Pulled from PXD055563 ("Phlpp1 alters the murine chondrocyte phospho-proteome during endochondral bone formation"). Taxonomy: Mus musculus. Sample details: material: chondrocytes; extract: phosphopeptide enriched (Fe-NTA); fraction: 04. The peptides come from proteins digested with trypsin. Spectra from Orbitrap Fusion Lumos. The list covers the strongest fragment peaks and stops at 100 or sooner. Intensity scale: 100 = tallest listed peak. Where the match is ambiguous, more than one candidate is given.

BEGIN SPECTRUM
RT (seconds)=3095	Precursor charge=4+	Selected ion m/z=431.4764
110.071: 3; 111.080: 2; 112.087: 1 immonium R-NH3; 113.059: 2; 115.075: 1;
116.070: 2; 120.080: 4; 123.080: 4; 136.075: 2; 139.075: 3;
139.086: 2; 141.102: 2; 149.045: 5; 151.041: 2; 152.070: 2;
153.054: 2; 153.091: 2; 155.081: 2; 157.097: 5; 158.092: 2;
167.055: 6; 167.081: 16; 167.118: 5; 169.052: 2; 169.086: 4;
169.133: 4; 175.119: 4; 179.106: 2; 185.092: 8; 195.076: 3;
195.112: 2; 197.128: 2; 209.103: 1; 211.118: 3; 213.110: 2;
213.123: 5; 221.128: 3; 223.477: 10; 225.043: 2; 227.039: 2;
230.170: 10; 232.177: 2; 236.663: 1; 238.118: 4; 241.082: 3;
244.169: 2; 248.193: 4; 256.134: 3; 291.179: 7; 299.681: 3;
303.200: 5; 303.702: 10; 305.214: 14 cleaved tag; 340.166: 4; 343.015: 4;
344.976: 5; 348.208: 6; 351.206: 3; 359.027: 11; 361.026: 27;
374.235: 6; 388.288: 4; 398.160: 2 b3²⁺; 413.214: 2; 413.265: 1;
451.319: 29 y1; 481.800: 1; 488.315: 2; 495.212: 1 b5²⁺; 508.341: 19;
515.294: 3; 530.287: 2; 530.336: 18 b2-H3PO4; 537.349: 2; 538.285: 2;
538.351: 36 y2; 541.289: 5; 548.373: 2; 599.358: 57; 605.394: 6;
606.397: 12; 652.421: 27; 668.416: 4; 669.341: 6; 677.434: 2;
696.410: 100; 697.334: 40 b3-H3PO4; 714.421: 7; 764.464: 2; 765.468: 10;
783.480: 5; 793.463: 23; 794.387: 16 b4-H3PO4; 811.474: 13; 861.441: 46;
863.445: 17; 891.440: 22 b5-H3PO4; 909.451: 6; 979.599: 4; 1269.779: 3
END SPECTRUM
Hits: {"(+304.21)-S(+79.97)RS(+79.97)PPPVSK(+304.21)": "99%"}
Modified residues: a TMTpro tag on the N-terminus, phosphorylation on S1, phosphorylation on S3 and a TMTpro tag on K9 | Formula: C57[13C]14H123N15[15N]4O25P2 | Protein's organism: Mus musculus